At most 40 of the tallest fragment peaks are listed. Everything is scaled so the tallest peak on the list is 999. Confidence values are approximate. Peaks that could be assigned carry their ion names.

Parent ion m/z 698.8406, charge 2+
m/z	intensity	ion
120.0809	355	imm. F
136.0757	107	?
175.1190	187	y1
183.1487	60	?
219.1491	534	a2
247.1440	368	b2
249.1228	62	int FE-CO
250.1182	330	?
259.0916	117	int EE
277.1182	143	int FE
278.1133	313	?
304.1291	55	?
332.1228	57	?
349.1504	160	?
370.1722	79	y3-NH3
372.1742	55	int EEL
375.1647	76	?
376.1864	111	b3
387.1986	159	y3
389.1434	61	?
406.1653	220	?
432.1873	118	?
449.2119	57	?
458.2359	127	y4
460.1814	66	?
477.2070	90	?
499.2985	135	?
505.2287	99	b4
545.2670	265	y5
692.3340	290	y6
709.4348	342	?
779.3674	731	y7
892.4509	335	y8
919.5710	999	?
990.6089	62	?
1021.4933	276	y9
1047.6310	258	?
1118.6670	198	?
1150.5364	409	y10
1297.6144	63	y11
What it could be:
1. VFEELSFSAPDR (0.99)
PTMs: none
Chemical formula: C63H93N15O21
Calculated monoisotopic mass: 1395.6670 Da
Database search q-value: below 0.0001
From protein: ATP-dependent protease ATPase subunit HslU (hslU, A1B5T0)
Residues: 394-405
Species: Paracoccus denitrificans

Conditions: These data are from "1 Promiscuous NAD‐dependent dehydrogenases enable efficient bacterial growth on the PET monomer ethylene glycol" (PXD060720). The sample under study is from Paracoccus denitrificans SD1. The sample: material: cells. The peptides result from digestion with trypsin. The measurements used Orbitrap Exploris 480 as the mass spectrometer and HCD for fragmentation.